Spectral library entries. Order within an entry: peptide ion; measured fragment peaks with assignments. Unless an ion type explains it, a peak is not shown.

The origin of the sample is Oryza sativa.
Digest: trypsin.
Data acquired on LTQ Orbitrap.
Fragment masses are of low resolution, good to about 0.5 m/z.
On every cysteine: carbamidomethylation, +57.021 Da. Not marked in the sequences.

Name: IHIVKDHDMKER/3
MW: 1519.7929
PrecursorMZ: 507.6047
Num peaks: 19
251.17 22 b2+
364.24 8 b3+
408.43 23 y6++
432.36 2 y3+
464.24 13 y11-H2O+++ or y11-NH3+++
465.88 2 y7++
470.18 39 y11+++
479.98 6 b8++
529.99 7 y8++
563.38 7 y4+
564.35 2 y4+ M+1
579.37 17 y9++
636.05 100 y10++
678.36 3 y5+
706.47 4 b6+
707.65 2 b6+ M+1
815.49 3 y6+
816.44 1 y6+ M+1
930.36 2 y7+
Match confidence: 0.99